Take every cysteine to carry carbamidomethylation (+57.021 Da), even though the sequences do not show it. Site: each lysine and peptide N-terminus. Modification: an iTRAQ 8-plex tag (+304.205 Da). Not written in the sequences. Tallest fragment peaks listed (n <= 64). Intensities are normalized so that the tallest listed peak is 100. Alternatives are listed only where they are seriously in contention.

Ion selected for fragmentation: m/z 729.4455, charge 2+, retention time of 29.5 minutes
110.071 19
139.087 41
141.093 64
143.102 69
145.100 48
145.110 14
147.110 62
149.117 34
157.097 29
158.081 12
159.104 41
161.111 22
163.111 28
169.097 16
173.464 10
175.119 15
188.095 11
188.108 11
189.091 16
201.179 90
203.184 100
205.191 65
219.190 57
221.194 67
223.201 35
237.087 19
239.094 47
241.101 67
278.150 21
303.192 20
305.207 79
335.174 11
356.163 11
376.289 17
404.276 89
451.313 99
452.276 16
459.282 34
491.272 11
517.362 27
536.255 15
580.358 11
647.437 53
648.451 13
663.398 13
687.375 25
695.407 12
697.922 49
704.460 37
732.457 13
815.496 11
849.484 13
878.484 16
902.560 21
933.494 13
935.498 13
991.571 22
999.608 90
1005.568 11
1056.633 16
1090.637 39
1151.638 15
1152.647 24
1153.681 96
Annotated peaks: y1 = 451.31, b2 = 459.28, y3 = 647.44, y4 = 704.46, y6 = 902.56, y7 = 999.61, y8 = 1056.63
Candidate: PGPPTGPVK - high, 99%
Elemental formula: C53[13C]14H112N16[15N]2O17 | Theoretical neutral mass: 1456.8863 Da | Precursor error: -6.8 ppm | Measured neutral mass: 1456.876 Da | Order not shown by the fragments: P4-T5, P7-V8

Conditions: Derived from Sus scrofa domesticus. Experimental condition: run type: fraction series; strain: Duroc x Landrace x Large White crossbred; material: longissimus dorsi skeletal muscle; multiplexed diets: control (1.31% lysine), lysine deficiency (0.83% lysine), lysine rescue, pooled reference; fraction: 14. Peptides were produced with trypsin as the protease. The instrument was Orbitrap Fusion, and the fragmentation method was HCD.